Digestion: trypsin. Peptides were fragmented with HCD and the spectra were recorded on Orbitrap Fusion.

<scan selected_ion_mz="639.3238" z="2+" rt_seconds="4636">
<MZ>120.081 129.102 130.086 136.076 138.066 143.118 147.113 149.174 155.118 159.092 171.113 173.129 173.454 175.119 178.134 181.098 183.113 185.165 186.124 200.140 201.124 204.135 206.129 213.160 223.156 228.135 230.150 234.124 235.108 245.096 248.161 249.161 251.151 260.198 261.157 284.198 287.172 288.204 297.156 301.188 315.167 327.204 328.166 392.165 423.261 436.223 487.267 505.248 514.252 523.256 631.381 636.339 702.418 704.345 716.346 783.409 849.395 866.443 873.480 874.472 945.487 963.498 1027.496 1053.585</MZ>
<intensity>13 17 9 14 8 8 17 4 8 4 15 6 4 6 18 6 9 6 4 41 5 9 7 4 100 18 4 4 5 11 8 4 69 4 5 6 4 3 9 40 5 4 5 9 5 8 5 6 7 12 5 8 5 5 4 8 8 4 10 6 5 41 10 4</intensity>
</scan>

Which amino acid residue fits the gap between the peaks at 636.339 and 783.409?
The match is phenylalanine (F): gap 147.070, residue mass 147.068.

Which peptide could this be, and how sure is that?
HLPM[+15.9949]FLSGMTK
Certainty: near certain, 99%

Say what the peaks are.
147.11: y1+
248.16: y2+
436.22: y4+
523.26: y5+
636.34: y6+
783.41: y7+
1027.50: y9+
514.25: y9++
251.15: b2+
129.10: y1-H2O+
130.09: y1-NH3+
230.15: y2-H2O+
505.25: y5-H2O+
866.44: y8-CH4SO+
963.50: y9-CH4SO+
223.16: a2+
392.17: int. PM[+15.9949]F
120.08: imm F

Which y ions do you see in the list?
y1, y2, y4, y5, y6, y7 and y9.

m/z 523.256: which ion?
mz=523.256; ion=y5+; description=the last 5 residues (SGMTK), charge 1+

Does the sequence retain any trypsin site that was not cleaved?
No site was missed.

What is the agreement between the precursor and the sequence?
We calculate m/z 639.3227, so the error is +1.8 ppm.